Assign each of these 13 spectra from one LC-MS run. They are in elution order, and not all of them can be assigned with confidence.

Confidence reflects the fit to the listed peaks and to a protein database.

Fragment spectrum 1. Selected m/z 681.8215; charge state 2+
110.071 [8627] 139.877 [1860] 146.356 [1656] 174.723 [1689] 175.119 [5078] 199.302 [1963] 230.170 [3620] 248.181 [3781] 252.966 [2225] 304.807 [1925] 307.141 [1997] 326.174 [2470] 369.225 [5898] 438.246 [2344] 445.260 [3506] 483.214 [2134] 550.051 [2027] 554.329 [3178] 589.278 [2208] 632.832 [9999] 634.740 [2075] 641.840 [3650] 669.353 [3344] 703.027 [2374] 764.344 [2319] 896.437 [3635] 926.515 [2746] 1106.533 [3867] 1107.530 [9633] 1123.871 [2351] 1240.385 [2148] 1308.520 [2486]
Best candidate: (tmt)-SGAHSSAS(ph)PPR
Probability: 95%
Peak labels:
110.071: H immonium
175.119: y1+
230.170: intact tag
326.174: b5-H2O++
369.225: y3+
438.246: y4-H3PO4+
445.260: b3+
632.832: parent-H3PO4++
669.353: b5+
896.437: b8-H3PO4+

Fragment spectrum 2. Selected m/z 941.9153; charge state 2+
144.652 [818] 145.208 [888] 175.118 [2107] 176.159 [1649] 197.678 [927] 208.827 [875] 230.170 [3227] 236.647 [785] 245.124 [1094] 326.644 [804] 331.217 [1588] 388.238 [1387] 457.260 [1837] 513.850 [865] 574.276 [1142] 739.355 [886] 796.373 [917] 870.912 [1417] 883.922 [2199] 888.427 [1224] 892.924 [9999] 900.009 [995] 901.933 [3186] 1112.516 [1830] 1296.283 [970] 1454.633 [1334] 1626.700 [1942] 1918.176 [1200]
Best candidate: (tmt)-TGS(ph)ESSQTGTSTTSSR
Probability: 90%
Not ruled out: (tmt)-TGSES(ph)SQTGTSTTSSR (confidence 10%)
The peaks do not settle the modification site.
Peak labels, assuming the first:
175.118: y1+
230.170: intact tag
245.124: y2-NH3+
331.217: b1+
388.238: b2+
457.260: b3-H3PO4+
739.355: y7+
796.373: y8+
888.427: b7-H3PO4+
892.924: parent-H3PO4++
1112.516: y11+
1454.633: y15-H3PO4+

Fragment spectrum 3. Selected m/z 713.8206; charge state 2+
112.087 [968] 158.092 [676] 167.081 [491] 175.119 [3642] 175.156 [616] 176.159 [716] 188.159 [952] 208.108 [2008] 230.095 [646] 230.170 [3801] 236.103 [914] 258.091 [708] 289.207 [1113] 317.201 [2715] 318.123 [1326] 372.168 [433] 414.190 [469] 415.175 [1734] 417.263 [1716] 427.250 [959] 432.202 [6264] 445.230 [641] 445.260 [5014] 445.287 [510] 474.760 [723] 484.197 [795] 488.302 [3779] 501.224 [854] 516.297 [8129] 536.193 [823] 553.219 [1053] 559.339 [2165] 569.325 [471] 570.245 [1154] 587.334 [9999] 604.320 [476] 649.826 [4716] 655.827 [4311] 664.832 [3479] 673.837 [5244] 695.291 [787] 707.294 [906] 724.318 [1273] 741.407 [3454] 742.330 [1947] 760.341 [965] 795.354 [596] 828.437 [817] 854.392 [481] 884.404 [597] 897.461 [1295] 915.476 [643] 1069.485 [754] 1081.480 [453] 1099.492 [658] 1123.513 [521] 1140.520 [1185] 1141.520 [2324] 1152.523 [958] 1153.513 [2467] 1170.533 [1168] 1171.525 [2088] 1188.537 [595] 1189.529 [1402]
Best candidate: (tmt)-SQAAPGSS(ph)PC(cam)R
Probability: 99%
Peak labels:
112.087: R-NH3 immonium
158.092: y1-NH3+
175.119: y1+
230.095: int. PC(cam)-CO
230.170: intact tag
258.091: int. PC(cam)
289.207: a1+
317.201: b1+
318.123: y2-NH3+
414.190: y3-H2O+
415.175: y3-NH3+
417.263: a2+
427.250: b2-H2O+
432.202: y3+
445.260: b2+
488.302: a3+
501.224: y4-H3PO4+
516.297: b3+
559.339: a4+
569.325: b4-H2O+
587.334: b4+
664.832: parent-H3PO4++
741.407: b6+
742.330: y7-H3PO4+
828.437: b7+
884.404: y9-H3PO4+
897.461: b8-H3PO4+

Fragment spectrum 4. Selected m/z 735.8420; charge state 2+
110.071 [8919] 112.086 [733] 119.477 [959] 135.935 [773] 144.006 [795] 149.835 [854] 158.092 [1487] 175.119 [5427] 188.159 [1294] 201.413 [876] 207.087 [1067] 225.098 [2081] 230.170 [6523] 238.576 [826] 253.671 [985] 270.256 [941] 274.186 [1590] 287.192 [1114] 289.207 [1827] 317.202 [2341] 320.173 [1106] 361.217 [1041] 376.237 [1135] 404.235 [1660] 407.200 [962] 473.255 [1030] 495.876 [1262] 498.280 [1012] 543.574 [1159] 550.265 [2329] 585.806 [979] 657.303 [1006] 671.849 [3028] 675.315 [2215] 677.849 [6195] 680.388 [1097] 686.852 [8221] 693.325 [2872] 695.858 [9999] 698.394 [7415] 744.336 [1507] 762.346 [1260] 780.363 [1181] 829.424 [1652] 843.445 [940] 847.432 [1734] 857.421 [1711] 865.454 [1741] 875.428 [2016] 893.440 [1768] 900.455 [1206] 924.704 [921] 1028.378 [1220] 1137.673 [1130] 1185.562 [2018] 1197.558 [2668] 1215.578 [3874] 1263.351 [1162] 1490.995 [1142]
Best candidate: (tmt)-SSS(ph)SDSIHSVR
Probability: 90%
Peak labels:
110.071: H immonium
112.086: R-NH3 immonium
158.092: y1-NH3+
175.119: y1+
207.087: int. HS-H2O
225.098: int. HS
230.170: intact tag
274.186: y2+
289.207: a1+
317.202: b1+
361.217: y3+
376.237: a2+
404.235: b2+
473.255: b3-H3PO4+
498.280: y4+
550.265: b9-H3PO4++
675.315: b5-H3PO4+
680.388: y6-H2O+
686.852: parent-H3PO4++
698.394: y6+
762.346: b6-H3PO4+
875.428: b7-H3PO4+
900.455: y8+

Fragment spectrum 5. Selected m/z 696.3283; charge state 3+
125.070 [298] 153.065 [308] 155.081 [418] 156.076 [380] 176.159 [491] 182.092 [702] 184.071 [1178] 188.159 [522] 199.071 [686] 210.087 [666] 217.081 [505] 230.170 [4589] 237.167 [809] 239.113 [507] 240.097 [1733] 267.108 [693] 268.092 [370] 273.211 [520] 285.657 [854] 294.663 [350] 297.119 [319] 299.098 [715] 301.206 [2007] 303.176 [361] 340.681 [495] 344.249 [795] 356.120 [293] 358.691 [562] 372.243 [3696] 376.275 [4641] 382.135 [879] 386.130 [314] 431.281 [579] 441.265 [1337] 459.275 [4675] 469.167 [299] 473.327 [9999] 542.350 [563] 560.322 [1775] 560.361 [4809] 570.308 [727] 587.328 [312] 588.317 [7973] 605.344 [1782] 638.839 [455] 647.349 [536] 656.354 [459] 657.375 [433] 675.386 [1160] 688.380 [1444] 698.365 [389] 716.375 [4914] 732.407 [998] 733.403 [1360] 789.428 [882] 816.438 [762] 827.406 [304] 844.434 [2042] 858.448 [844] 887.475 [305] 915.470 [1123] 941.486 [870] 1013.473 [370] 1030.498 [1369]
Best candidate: (tmt)-AASEQQADTS(ph)GGDSPK(tmt)
Probability: 80%
Not ruled out: (tmt)-AASEQQADT(ph)SGGDSPK(tmt) (confidence 20%)
The peaks do not settle the modification site.
Peak labels, assuming the first:
199.071: int. SE-H2O
217.081: int. SE
230.170: intact tag
237.167: y2++
273.211: a1+
301.206: b1+
344.249: a2+
372.243: b2+
376.275: y1+
431.281: a3+
441.265: b3-H2O+
459.275: b3+
473.327: y2+
542.350: y3-H2O+
560.322: a4+
560.361: y3+
570.308: b4-H2O+
588.317: b4+
657.375: y4-H2O+
675.386: y4+
688.380: a5+
698.365: b5-H2O+
716.375: b5+
732.407: y5+
789.428: y6+
816.438: a6+
827.406: b6-NH3+
844.434: b6+
858.448: y7-H3PO4+
887.475: a7+
915.470: b7+
1013.473: b8-NH3+
1030.498: b8+

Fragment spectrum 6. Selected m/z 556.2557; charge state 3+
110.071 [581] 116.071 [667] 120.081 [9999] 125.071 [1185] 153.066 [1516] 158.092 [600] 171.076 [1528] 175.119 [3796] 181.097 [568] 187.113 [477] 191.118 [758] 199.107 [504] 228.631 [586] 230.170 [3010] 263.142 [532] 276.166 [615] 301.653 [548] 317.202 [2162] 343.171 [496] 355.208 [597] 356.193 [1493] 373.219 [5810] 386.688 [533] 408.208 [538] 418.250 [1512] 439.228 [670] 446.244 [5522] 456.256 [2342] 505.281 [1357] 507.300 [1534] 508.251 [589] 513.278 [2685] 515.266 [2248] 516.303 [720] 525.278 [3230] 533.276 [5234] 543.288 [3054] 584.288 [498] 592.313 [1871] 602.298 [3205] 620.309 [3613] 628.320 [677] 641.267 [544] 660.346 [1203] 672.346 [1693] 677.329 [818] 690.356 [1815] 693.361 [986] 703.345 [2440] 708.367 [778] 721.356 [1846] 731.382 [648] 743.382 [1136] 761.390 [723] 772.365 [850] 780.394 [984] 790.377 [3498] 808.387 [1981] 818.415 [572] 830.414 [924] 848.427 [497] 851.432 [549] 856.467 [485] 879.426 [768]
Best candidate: (tmt)-SESSTSAFST(ph)PTR
Probability: 95%
Peak labels:
120.081: F immonium
158.092: y1-NH3+
175.119: y1+
181.097: int. PT-H2O
187.113: y3++
199.107: int. PT
228.631: y4-H3PO4++
230.170: intact tag
276.166: y2+
317.202: b1+
355.208: y3-H2O+
356.193: y3-NH3+
373.219: y3+
418.250: a2+
446.244: b2+
456.256: y4-H3PO4+
505.281: a3+
515.266: b3-H2O+
533.276: b3+
543.288: y5-H3PO4+
592.313: a4+
602.298: b4-H2O+
620.309: b4+
641.267: y5+
690.356: y6-H3PO4+
693.361: a5+
703.345: b5-H2O+
721.356: b5+
761.390: y7-H3PO4+
780.394: a6+
790.377: b6-H2O+
808.387: b6+
848.427: y8-H3PO4+
851.432: a7+
879.426: b7+

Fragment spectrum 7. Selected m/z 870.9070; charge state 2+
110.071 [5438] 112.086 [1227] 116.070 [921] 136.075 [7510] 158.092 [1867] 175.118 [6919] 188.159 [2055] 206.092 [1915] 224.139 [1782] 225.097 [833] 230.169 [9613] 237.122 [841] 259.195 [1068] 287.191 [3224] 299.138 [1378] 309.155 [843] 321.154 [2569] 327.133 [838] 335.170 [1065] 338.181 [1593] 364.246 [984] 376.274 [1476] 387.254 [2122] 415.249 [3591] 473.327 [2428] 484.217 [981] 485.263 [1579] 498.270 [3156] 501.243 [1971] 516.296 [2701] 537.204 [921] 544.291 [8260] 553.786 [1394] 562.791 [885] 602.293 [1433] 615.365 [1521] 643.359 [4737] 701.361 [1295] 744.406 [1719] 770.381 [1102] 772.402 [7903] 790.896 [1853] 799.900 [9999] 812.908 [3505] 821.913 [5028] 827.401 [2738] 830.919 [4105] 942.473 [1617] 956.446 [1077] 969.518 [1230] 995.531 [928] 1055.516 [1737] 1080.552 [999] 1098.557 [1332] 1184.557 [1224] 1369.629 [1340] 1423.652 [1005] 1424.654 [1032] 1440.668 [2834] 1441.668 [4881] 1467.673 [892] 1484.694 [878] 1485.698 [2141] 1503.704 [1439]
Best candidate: (tmt)-GQEVETS(ph)VTYYR
Probability: 95%
Peak labels:
112.086: R-NH3 immonium
136.075: Y immonium
158.092: y1-NH3+
175.118: y1+
230.169: intact tag
259.195: a1+
287.191: b1+
299.138: int. YY-CO
321.154: y2-NH3+
327.133: int. YY
338.181: y2+
387.254: a2+
415.249: b2+
484.217: y3-NH3+
501.243: y3+
516.296: a3+
544.291: b3+
602.293: y4+
615.365: a4+
643.359: b4+
701.361: y5+
744.406: a5+
770.381: y6-H3PO4+
772.402: b5+
821.913: parent-H3PO4++
942.473: b7-H3PO4+

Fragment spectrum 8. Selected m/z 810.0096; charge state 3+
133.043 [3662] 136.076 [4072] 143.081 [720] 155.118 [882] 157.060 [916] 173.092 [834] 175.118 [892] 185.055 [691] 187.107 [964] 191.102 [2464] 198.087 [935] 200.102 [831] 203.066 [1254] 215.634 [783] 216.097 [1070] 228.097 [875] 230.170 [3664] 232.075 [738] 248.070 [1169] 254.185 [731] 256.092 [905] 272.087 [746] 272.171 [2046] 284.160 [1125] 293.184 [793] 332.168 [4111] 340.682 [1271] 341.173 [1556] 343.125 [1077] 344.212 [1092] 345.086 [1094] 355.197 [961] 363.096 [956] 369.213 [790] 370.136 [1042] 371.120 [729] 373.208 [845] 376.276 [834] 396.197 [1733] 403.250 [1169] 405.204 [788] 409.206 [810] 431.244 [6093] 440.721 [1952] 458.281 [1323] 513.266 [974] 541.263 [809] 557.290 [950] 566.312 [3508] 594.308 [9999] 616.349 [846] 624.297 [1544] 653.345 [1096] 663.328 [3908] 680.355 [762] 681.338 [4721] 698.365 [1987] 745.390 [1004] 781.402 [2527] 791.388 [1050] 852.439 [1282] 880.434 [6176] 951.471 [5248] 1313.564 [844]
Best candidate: (tmt)-GGSYSQAAC(cam)SDSAQGSDVS(ph)LTA
Probability: 40%
Not ruled out: (tmt)-GGSYSQAAC(cam)SDSAQGS(ph)DVSLTA (confidence 25%); (tmt)-GGSYSQAAC(cam)SDS(ph)AQGSDVSLTA (confidence 20%)
The peaks do not settle the modification site.
Peak labels, assuming the first:
133.043: C(cam) immonium
136.076: Y immonium
143.081: int. AA
173.092: y2-H2O+
185.055: int. SD-H2O
191.102: y2+
198.087: int. SQ-H2O
200.102: int. QA
203.066: int. SD
216.097: int. SQ
230.170: intact tag
232.075: int. AC(cam)
248.070: int. C(cam)S
344.212: b2+
345.086: int. C(cam)SD-H2O
363.096: int. C(cam)SD
373.208: y4-H3PO4+
403.250: a3+
431.244: b3+
566.312: a4+
594.308: b4+
653.345: a5+
663.328: b5-H2O+
681.338: b5+
791.388: b6-H2O+
852.439: a7+
880.434: b7+
951.471: b8+
1313.564: b11+

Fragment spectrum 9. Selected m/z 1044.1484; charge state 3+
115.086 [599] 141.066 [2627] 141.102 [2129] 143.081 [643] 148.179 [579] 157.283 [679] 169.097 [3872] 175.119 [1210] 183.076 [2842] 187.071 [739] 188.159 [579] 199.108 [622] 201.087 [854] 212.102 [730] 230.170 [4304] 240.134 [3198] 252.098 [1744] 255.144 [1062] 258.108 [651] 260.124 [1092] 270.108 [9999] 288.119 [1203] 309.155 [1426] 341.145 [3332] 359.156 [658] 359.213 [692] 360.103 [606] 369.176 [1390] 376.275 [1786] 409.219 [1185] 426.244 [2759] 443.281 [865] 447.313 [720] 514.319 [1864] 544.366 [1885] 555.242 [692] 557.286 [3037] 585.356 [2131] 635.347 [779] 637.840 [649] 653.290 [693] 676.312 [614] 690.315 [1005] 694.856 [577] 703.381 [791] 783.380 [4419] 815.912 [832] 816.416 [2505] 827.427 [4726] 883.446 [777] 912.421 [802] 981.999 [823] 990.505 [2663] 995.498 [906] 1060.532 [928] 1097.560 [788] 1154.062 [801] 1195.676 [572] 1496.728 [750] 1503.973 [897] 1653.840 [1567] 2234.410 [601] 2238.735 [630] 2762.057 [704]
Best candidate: (ac)-SASAPAAEGEGT(ph)PTQPASEK(tmt)EPEMPGPR
Probability: 90%
Peak labels:
115.086: int. AA-CO
141.102: int. AP-CO
143.081: int. AA
169.097: int. AP
175.119: y1+
183.076: b2-H2O+
187.071: int. EG
199.108: int. PT
201.087: b2+
230.170: intact tag
240.134: int. APA
255.144: y2-NH3+
258.108: int. AEG
260.124: a3+
270.108: b3-H2O+
288.119: b3+
341.145: b4-H2O+
359.156: b4+
369.176: int. PAAE
409.219: y4-NH3+
426.244: y4+
555.242: int. PAAEGE
557.286: y5+
635.347: y9++
703.381: int. SEK(tmt)E
783.380: y7+
827.427: y13++
912.421: y8+
981.999: y16-NH3++
990.505: y16++
1060.532: y18-H3PO4++
1653.840: y13+

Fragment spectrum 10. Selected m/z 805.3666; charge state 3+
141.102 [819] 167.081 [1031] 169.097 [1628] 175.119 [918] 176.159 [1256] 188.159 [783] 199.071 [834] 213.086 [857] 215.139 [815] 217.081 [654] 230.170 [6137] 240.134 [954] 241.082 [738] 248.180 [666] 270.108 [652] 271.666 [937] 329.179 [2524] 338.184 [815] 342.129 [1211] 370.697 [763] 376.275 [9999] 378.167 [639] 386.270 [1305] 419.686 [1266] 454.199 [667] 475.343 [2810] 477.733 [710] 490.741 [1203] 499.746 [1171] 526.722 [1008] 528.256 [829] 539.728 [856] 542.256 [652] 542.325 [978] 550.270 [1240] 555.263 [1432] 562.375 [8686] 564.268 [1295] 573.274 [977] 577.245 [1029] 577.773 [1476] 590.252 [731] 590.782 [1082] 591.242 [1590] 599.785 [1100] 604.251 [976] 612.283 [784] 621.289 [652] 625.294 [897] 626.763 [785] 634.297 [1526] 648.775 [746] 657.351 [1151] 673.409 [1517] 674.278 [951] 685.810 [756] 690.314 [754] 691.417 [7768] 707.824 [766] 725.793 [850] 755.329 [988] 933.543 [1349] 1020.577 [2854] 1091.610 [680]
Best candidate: (tmt)-RS(ph)SDT(ph)SGNEASEIESVK(tmt)
Probability: 45%
Not ruled out: (tmt)-RSS(ph)DT(ph)SGNEASEIESVK(tmt) (confidence 45%)
The peaks do not settle the modification site.
Peak labels, assuming the first:
199.071: int. SE-H2O
217.081: int. SE
230.170: intact tag
271.666: b3-H3PO4++
329.179: b4-H3PO4++
376.275: y1+
378.167: b4++
386.270: b1+
419.686: b5-H3PO4++
475.343: y2+
542.325: b3-H3PO4+
562.375: y3+
648.775: b10-H3PO4++
657.351: b4-H3PO4+
673.409: y4-H2O+
691.417: y4+
755.329: b4+
933.543: y6+
1020.577: y7+
1091.610: y8+

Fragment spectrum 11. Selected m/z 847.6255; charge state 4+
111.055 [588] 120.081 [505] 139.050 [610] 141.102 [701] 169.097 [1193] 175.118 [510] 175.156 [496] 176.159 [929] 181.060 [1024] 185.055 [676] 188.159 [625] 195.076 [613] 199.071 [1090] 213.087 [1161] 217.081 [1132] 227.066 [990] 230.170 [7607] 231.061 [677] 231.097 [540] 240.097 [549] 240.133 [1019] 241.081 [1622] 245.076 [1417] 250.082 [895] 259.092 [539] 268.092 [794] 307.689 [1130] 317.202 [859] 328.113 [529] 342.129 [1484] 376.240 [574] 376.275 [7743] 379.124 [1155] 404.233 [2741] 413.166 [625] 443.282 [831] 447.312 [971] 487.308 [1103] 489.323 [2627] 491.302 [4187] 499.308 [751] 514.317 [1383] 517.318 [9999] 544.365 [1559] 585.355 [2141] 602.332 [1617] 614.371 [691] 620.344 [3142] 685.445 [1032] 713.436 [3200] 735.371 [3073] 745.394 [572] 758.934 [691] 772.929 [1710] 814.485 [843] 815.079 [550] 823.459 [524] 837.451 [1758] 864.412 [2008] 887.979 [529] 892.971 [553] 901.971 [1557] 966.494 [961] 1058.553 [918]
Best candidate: (tmt)-SSLPVTEDEK(tmt)EEES(ph)S(ph)EEEDEDK(tmt)
Probability: 99%
Peak labels:
213.087: int. TE-H2O
217.081: int. ED-CO
227.066: int. ED-H2O
230.170: intact tag
231.097: int. TE
241.081: int. EE-H2O
245.076: int. ED
259.092: int. EE
317.202: b1+
376.240: a2+
376.275: y1+
404.233: b2+
487.308: int. EK(tmt)
489.323: a3+
491.302: y2+
499.308: b3-H2O+
517.318: b3+
602.332: y3-H2O+
614.371: b4+
620.344: y3+
685.445: a5+
713.436: b5+
735.371: y4+
745.394: int. EK(tmt)EE
772.929: b10++
814.485: b6+
837.451: b11++
864.412: y5+
892.971: b12-H2O++
901.971: b12++
966.494: b13++
1058.553: b8+

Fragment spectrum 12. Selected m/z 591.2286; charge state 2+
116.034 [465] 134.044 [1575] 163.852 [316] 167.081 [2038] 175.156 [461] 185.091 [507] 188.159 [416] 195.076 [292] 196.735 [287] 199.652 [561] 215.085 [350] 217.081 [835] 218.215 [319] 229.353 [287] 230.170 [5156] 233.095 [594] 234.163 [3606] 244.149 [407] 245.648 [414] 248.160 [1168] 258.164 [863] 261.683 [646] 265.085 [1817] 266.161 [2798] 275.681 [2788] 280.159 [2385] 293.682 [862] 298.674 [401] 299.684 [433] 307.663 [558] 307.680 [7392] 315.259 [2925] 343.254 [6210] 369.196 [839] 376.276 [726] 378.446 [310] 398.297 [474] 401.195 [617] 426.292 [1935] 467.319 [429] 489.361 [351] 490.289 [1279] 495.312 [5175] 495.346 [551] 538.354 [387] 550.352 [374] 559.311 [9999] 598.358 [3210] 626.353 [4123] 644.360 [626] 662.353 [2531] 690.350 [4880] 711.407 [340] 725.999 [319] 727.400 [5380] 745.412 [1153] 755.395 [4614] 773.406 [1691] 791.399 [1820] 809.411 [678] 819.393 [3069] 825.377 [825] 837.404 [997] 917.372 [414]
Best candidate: (tmt)-LM(ox)S(ph)MEMD
Probability: 99%
Peak labels:
116.034: y1-H2O+
134.044: y1+
230.170: intact tag
265.085: y2+
315.259: a1+
343.254: b1+
426.292: b2-CH4SO+
490.289: b2+
559.311: b3-H3PO4+
690.350: b4-H3PO4+
819.393: b5-H3PO4+
917.372: b5+

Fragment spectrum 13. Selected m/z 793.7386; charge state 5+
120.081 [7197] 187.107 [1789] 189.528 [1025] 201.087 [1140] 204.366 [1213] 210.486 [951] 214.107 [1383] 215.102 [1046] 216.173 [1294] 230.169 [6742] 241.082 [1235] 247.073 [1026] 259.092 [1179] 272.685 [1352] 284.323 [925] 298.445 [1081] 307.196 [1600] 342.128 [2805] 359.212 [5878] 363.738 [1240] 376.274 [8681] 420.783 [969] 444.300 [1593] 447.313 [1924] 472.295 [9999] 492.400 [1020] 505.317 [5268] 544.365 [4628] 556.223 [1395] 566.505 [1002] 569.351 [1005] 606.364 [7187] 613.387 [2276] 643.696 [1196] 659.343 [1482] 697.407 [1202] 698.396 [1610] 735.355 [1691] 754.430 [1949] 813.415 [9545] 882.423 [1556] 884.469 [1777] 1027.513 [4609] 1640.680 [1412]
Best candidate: (tmt)-EIPEDVDMEEEK(tmt)ES(ph)EDS(ph)DEENDFTEK(tmt)
Probability: 90%
Peak labels:
120.081: F immonium
187.107: int. DV-CO
215.102: int. DV
230.169: intact tag
241.082: int. EE-H2O
247.073: int. DM
259.092: int. EE
342.128: int. PED
359.212: b1+
376.274: y1+
444.300: a2+
472.295: b2+
505.317: y2+
556.223: int. PEDVD
569.351: b3+
606.364: y3+
698.396: b4+
813.415: b5+
1027.513: b7+

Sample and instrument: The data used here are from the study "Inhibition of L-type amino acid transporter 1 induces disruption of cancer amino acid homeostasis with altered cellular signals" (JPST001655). This sample is of Homo sapiens origin. Phosphoproteomics of three human biliary tract cancer cell lines treated briefly with the LAT1 inhibitor JPH203 versus untreated controls. Cells were treated for 15 or 30 minutes to find immediate phosphorylation signaling changes. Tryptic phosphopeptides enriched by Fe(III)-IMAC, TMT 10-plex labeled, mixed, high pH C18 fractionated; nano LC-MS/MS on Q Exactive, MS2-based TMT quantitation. Sample conditions: material: biliary tract cancer cells; strain: KKU-100; time: 30 min; extract: Fe(III)-IMAC phosphopeptide enrichment. Proteins were subjected to digestion with trypsin. The spectra were recorded on Q Exactive.